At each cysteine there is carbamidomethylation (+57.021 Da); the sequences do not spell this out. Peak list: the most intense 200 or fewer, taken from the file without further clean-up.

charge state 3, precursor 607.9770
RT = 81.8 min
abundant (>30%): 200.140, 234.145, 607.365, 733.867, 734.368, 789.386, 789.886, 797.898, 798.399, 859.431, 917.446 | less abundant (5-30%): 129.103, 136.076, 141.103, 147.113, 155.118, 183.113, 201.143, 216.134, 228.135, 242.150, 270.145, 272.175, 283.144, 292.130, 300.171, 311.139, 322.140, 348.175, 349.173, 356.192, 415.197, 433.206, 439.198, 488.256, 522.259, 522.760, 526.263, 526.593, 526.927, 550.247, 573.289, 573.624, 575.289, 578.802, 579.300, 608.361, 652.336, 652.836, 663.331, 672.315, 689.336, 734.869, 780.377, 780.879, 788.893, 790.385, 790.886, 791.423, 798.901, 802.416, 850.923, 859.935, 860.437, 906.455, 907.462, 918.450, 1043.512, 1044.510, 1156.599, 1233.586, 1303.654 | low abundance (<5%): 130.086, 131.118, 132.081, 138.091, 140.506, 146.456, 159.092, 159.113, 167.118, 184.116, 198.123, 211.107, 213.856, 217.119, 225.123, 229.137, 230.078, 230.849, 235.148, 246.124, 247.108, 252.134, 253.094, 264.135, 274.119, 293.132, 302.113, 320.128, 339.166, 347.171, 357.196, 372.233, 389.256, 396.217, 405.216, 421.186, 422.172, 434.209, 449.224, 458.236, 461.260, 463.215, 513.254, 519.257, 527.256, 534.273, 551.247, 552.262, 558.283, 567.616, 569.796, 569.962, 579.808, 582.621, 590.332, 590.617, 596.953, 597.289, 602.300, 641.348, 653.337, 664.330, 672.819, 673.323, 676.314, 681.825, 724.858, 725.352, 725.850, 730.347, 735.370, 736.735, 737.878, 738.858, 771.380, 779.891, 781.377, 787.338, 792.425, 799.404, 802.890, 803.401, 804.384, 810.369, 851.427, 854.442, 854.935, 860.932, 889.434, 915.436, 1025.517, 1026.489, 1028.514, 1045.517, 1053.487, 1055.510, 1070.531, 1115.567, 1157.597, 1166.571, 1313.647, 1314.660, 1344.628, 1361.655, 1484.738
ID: NLQYFIHDKISNDSK, 99%
Modified residues: none
Theoretical neutral mass: 1820.9057 Da
Precursor mass error: +1.9 ppm
Intensity explained: 60%
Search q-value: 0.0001
From protein: 5'-3' exoribonuclease 1 (XRN1, P22147)
Location: 146-160
Species: Saccharomyces cerevisiae
Measured neutral mass: 1820.909 Da
Identified fragments:
* 200.14 = a2
* 789.39 = y13-NH3^2
* 733.87 = y12^2
* 234.15 = y2
* 734.37 = y12^2 13C
* 789.89 = y13-NH3^2 13C
* 797.90 = y13^2
* 798.40 = y13^2 13C
* 652.34 = y11^2
* 788.89 = y13-H2O^2
* 228.14 = b2
* 522.26 = y9^2
* 1043.51 = y9
* 550.25 = y5
* 906.46 = y8
* 129.10 = y1-H2O
* 790.39 = y13-NH3^2 13C2
* 734.87 = y12^2 13C2
* 791.42 = y7
* 578.80 = y10^2
* 356.19 = b3
* 798.90 = y13^2 13C2
* 652.84 = y11^2 13C
* 663.33 = y6
* 201.14 = a2 13C
* 136.08 = imm Y
* 1044.51 = y9 13C
* 1156.60 = y10
* 147.11 = y1
* 216.13 = y2-H2O
* 311.14 = int. YF
* 242.15 = int. LQ
* 579.30 = y10^2 13C
* 439.20 = int. QYF
* 790.89 = y13-NH3^2 13C3
* 292.13 = int. QY
* 907.46 = y8 13C
* 1303.65 = y11
* 283.14 = int. YF-CO
* 349.17 = y3
* 522.76 = y9^2 13C
* 735.37 = y12^2 13C3
* 130.09 = y1-NH3
* 725.35 = y12-NH3^2
* 653.34 = y11^2 13C2
* 724.86 = y12-H2O^2
* 463.22 = y4
* 792.43 = y7 13C
* 799.40 = y13^2 13C3
* 264.14 = int. QY-CO
* 339.17 = b3-NH3
* 1157.60 = y10 13C
* 854.44 = y14^2
* 235.15 = y2 13C
* 513.25 = y9-H2O^2
* 1026.49 = y9-NH3
* 725.85 = y12-NH3^2 13C
* 551.25 = y5 13C
* 569.80 = y10-H2O^2
* 1045.52 = y9 13C2
* 889.43 = y8-NH3
* 211.11 = b2-NH3
* 569.96 = y14^3
* 405.22 = int. LQY
* 664.33 = y6 13C
* 357.20 = b3 13C
* 602.30 = parent-NH3^3
* 396.22 = y7^2
* 229.14 = b2 13C
* 217.12 = y2-NH3
* 519.26 = b4
* 230.08 = int. ND
* 253.09 = int. HD
* 293.13 = int. QY 13C

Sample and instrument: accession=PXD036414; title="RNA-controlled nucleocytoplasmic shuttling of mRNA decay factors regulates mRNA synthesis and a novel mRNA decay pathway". The origin of the sample is Saccharomyces cerevisiae. Experimental condition: treatment: anti-FLAG pull-down (bait Xrn1-FLAG); extract: SDS-PAGE in-gel tryptic digest. Digested with trypsin. Instrument = Q Exactive; fragmentation = HCD.